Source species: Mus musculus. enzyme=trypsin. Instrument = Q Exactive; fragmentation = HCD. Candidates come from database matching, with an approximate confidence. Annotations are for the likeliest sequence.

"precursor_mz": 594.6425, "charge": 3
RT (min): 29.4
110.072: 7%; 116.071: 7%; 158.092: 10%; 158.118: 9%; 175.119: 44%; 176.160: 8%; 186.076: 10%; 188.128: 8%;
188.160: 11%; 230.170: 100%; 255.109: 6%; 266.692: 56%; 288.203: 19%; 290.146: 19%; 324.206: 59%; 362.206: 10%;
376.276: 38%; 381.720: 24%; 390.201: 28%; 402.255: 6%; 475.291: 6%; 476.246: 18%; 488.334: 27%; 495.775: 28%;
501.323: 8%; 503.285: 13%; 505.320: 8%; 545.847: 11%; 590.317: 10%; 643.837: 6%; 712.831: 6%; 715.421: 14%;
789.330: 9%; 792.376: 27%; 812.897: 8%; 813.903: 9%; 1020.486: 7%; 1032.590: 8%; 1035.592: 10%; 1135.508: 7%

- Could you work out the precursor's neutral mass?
  Result 1780.906 Da; calc: (m/z − 1.00728) × 3.

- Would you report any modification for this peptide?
  Yes. What should be reported: a TMT 6/10/11-plex tag on the N-terminus, carbamidomethylation on C1 and a TMT 6/10/11-plex tag on K11.

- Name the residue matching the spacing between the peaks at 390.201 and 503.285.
  The two peaks differ by 113.084; this matches leucine or isoleucine (L/I), residue mass 113.084.

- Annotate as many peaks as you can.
  m/z 230.170: whole tag
m/z 266.692: y2²⁺
m/z 324.206: y3²⁺
m/z 362.206: a1
m/z 376.276: y1
m/z 381.720: y4²⁺
m/z 390.201: b1
m/z 475.291: a2
m/z 495.775: y6²⁺
m/z 503.285: b2
m/z 590.317: b3
m/z 792.376: b5
m/z 1020.486: b7
m/z 1135.508: b8

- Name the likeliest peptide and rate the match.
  {"(tmt)-C(cam)LSSDLDDDRK(tmt)": "99%"}

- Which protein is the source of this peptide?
  LIM and cysteine-rich domains protein 1 (Lmcd1, Q8VEE1), residues 58 to 68.

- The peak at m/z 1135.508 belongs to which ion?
  m/z 1135.508 = b8; the first 8 residues (CLSSDLDD), charge 1+.

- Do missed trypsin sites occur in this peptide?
  1, after R10.

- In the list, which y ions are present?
  y1, y2, y3, y4 and y6.